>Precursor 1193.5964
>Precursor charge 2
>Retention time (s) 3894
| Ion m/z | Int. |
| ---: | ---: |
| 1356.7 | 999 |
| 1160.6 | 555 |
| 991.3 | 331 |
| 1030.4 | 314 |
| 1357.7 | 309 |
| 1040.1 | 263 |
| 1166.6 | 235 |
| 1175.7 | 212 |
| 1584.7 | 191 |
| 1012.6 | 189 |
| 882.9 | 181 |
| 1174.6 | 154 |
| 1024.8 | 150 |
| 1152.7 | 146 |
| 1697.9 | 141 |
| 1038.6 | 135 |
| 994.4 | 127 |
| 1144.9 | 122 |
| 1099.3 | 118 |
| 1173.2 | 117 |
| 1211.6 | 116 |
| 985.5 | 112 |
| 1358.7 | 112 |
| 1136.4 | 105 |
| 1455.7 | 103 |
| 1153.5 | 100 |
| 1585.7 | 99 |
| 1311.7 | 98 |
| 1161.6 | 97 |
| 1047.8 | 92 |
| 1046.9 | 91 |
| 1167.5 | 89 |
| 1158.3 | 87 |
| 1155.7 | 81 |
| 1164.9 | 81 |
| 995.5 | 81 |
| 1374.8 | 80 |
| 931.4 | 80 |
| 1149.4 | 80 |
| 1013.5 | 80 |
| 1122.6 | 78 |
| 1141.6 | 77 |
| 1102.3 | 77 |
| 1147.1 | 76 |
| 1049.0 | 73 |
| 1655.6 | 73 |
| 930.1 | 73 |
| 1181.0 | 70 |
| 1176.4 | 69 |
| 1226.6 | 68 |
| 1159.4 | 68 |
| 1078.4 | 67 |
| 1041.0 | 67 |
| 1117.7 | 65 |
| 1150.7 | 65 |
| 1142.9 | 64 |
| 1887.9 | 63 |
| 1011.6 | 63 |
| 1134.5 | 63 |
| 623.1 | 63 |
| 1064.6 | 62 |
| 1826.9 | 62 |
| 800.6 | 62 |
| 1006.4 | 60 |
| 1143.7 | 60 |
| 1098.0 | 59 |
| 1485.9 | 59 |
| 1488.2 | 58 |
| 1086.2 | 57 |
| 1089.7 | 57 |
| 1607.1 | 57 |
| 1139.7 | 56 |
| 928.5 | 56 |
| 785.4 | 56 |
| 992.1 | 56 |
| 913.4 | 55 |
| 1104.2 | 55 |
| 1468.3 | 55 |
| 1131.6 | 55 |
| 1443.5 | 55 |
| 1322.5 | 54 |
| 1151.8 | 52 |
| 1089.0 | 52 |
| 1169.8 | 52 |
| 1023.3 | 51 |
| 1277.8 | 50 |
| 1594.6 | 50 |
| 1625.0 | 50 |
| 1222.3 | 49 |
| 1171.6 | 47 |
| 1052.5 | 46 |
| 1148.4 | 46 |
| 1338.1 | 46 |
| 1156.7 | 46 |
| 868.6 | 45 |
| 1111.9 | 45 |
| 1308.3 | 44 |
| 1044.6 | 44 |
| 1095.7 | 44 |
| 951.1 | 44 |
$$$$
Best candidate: STGTNVEIEVPVPYDATNPNIR
Assignment confidence: 90%
Bonds covered: 6 of 21 | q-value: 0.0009 | Precursor neutral mass: 2385.178 Da
Fragment matches: 1160.6 y(10), 1356.7 y(12), 1455.7 y(13), 1697.9 y(15), 1826.9 y(16), 931.4 b(9), 1030.4 b(10), 1226.6 b(12), 1887.9 b(18), 913.4 b(9)-H2O, 1012.6 b(10)-H2O, 1584.7 y(14) or b(15)-NH3, 1161.6 y(10) iso1, 1357.7 y(12) iso1

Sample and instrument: Cleaved with trypsin. Peptides were fragmented with CID. Fragments were measured at unit resolution, so match them within 0.5 m/z.